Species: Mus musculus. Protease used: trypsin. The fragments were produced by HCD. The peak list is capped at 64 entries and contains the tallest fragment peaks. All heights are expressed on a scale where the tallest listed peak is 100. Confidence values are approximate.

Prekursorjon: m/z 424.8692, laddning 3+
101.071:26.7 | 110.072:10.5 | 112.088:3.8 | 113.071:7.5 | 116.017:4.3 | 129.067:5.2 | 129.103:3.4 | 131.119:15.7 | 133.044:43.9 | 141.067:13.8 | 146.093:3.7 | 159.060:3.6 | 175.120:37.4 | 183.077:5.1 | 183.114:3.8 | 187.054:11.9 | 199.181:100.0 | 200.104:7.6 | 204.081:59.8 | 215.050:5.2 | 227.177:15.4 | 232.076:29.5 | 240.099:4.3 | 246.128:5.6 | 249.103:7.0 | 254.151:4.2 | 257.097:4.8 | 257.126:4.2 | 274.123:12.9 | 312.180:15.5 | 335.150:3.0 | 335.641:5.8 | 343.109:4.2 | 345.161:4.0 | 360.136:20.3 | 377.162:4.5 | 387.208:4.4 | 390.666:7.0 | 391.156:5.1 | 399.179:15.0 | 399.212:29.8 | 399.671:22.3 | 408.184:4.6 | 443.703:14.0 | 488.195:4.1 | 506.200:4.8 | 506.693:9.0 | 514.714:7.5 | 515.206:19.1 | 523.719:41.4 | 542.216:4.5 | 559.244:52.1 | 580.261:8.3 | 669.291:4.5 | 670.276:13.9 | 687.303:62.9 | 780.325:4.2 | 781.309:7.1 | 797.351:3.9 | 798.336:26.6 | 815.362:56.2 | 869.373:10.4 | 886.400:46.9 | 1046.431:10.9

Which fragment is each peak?
175.120 is y1 | 312.180 is y2 | 399.212 is y3 | 559.244 is y4 | 687.303 is y5 | 815.362 is y6 | 408.184 is y6^2 | 886.400 is y7 | 443.703 is y7^2 | 1046.431 is y8 | 523.719 is y8^2 | 580.261 is y9^2 | 227.177 is b2 | 387.208 is b3 | 542.216 is y4-17 | 669.291 is y5-18 | 670.276 is y5-17 | 335.150 is y5-18^2 | 335.641 is y5-17^2 | 797.351 is y6-18 | 798.336 is y6-17 | 399.179 is y6-18^2 | 399.671 is y6-17^2 | 869.373 is y7-17 | 514.714 is y8-18^2 | 515.206 is y8-17^2 | 199.181 is a2 | 200.104 is AQ internal | 204.081 is C[+57.0215]A-28 internal | 232.076 is C[+57.0215]A internal | 246.128 is IC[+57.0215]-28 internal | 257.126 is QQ internal | 274.123 is IC[+57.0215] internal | 345.161 is IC[+57.0215]A internal | 360.136 is C[+57.0215]AQ internal | 488.195 is C[+57.0215]AQQ internal | 101.071 is immonium Q | 110.072 is immonium H | 112.088 is immonium R-17 | 133.044 is immonium C(cam)

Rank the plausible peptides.
IIC[+57.0215]AQQC[+57.0215]SHR, 99%